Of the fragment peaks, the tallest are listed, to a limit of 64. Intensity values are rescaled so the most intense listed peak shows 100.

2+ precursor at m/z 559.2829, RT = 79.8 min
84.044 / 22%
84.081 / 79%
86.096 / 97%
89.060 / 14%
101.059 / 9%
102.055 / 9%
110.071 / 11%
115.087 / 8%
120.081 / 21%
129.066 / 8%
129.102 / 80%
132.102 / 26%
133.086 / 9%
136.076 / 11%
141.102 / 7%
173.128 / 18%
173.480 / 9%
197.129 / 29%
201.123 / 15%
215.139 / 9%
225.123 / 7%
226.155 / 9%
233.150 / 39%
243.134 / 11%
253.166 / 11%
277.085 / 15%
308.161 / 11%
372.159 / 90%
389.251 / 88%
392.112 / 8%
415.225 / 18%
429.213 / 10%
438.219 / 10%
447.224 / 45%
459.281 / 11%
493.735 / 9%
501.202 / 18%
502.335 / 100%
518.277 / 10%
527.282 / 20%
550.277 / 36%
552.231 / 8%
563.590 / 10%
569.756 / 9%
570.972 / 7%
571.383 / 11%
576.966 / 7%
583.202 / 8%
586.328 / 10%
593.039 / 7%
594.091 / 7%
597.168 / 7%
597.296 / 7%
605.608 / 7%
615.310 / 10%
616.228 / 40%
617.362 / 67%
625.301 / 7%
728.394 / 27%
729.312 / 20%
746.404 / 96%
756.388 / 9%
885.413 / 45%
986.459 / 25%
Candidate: (pyro)-QIM(ox)EDLRTL
Confidence: almost certain, 99%
PTMs: cyclisation to pyroglutamate on the N-terminus and oxidation on M3; Chemical formula: C47H80N12O17S; Taxon: Homo sapiens; Order not shown by the fragments: Q1-I2
Assigned peaks:
y1+ 132.10
y2+ 233.15
y3+ 389.25
y4+ 502.34
y5+ 617.36
y6+ 746.40
y7++ 447.22
b2+ 225.12
b3+ 372.16
b4+ 501.20
b5+ 616.23
b6+ 729.31
b7+ 885.41
b8+ 986.46
b8++ 493.74
y2-H2O+ 215.14
y6-H2O+ 728.39
y7-CH4SO++ 415.23
y7-H2O++ 438.22
b3-CH4SO+ 308.16
b5-CH4SO+ 552.23
a1+ 84.04
a2+ 197.13
prec-CH4SO++ 527.28
prec-H2O++ 550.28
M(ox)E internal 277.09
M(ox)ED internal 392.11
immonium L/I 86.10
immonium E 102.06

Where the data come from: Organism of origin: Homo sapiens. Conditions of this sample: run type: fraction series; strain: SK-N-MC expressing HLA-A*02:01; material: cells; health: Ewing sarcoma; treatment: interferon gamma; dose: 100 IU/mL; time: 24 h; extract: HLA class I peptides (bb7.2 immunoprecipitation); fraction: 3. Digestion: none; peptides measured without protease treatment. How were the spectra acquired? On Orbitrap Fusion, using HCD.